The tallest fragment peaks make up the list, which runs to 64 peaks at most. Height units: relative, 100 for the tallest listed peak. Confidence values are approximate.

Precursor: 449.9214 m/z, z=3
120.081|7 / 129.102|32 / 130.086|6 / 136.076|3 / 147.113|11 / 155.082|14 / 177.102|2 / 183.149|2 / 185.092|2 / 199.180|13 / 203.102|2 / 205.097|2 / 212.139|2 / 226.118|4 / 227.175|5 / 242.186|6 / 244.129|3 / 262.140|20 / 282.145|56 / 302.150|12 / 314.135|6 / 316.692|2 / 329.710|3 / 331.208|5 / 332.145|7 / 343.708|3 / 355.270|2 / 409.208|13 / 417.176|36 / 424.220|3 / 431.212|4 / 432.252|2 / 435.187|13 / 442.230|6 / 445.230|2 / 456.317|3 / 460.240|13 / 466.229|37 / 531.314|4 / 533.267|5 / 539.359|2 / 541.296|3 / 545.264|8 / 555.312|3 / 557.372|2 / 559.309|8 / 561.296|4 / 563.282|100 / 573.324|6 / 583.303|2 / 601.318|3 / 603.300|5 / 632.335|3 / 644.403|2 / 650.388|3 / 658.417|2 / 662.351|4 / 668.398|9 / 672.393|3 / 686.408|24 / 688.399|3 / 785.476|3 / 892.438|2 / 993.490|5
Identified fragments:
- 563.282: y5
- 282.145: y5^2+
- 466.229: y4
- 417.176: int. PGFD
- 129.102: y1-H2O
- 686.408: b6
- 262.140: y2
- 155.082: int. PG
- 199.180: a2
- 409.208: y3
- 460.240: int. KTTE
- 302.150: int. PGF
- 147.113: y1
- 668.398: b6-H2O
- 332.145: int. TTE
- 120.081: imm. F
- 130.086: y1-NH3
- 242.186: int. LK
- 314.135: int. TTE-H2O
- 227.175: b2
- 993.490: y9
- 662.351: y6
- 561.296: y10^2+
- 431.212: int. TTEV
- 456.317: b4
- 244.129: y2-H2O
- 785.476: b7
- 343.708: b6^2+
- 539.359: b5-H2O
- 205.097: int. GF
- 355.270: b3
- 658.417: a6
- 177.102: int. GF-CO
- 892.438: y8
- 203.102: int. TT
- 185.092: int. TT-H2O
Peptide: ILKTTEVPGFDK, almost certain
Elemental formula: C62H102N14O19
Theoretical neutral mass: 1346.7446 Da
Error: -1.6 ppm
Explained intensity: 81%
Backbone bonds with an ion: 9 of 11
Observed mass: 1346.742 Da

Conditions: Experimental condition: run type: standard. The technique used to fragment the peptides was HCD. Source: synthetic peptides.